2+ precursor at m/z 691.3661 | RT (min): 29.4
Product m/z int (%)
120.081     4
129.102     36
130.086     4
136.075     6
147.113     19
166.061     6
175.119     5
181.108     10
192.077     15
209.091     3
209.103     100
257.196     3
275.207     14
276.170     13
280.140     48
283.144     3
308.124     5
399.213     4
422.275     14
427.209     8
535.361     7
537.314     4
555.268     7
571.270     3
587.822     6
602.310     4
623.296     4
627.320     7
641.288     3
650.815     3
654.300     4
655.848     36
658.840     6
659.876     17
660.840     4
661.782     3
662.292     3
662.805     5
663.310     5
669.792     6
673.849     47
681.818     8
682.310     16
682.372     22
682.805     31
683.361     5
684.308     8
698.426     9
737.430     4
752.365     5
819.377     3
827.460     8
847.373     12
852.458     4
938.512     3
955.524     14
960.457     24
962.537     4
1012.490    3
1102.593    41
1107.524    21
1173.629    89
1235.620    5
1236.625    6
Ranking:
  AHAFQEYIFKK (secure)
Formula: C67H96N16O16 | Precursor mass error: -1.0 ppm | Neutral mass: 1380.718 Da | Order not shown by the fragments: none
Matched peaks:
- 147.113: y1
- 275.207: y2
- 422.275: y3
- 535.361: y4
- 698.426: y5
- 827.460: y6
- 955.524: y7
- 1102.593: y8
- 1173.629: y9
- 655.848: y10++
- 209.103: b2
- 280.140: b3
- 427.209: b4
- 555.268: b5
- 684.308: b6
- 847.373: b7
- 960.457: b8
- 1107.524: b9
- 1235.620: b10
- 129.102: y1-H2O
- 130.086: y1-NH3
- 257.196: y2-H2O
- 181.108: a2
- 399.213: a4
- 819.377: a7
- 276.170: int. FK
- 120.081: immonium F
- 136.075: immonium Y
- 1236.625: b10 isotope

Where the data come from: Sample details: run type: standard. Fragmentation | HCD. Sample: chemically synthesised peptides.